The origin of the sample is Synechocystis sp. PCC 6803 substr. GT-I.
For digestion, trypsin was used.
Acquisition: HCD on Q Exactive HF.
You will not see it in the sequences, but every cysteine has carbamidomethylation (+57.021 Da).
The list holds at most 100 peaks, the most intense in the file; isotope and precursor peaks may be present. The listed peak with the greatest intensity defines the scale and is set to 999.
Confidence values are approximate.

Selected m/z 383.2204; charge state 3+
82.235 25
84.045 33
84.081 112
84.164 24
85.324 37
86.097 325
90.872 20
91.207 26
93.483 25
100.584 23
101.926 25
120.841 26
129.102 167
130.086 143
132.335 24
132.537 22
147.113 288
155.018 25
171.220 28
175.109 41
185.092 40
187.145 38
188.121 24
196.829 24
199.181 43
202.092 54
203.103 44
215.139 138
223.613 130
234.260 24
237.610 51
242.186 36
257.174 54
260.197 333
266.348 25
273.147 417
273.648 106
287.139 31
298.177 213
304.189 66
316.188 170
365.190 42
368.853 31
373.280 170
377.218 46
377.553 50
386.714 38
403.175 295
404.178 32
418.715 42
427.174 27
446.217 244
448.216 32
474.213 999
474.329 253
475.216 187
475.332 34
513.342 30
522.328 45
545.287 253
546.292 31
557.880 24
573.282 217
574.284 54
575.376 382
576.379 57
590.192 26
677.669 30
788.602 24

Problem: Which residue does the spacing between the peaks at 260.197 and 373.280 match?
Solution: Peak-to-peak difference 113.083; matches leucine or isoleucine (L/I), residue mass 113.084.

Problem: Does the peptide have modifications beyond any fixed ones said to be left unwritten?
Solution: No, none.

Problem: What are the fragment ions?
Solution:
84.081	K-NH3 immonium
86.097	L/I immonium
129.102	y1-H2O
130.086	y1-NH3
147.113	y1
175.109	int TT-CO
185.092	int TT-H2O
187.145	y3++
202.092	b3++
203.103	int TT
215.139	int TL
237.610	b4++
242.186	y2-H2O
260.197	y2
298.177	int TTL-H2O
316.188	int TTL
373.280	y3
377.218	parent-H2O+++
377.553	parent-H2O+++ isotope
403.175	b3
404.178	b3 isotope
446.217	a4
474.213	b4
474.329	y4
475.216	b4 isotope
475.332	y4 isotope
545.287	a5
546.292	a5 isotope
573.282	b5
574.284	b5 isotope
575.376	y5
576.379	y5 isotope

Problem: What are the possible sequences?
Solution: {"MRDAVTTLIK": "high, 99%"}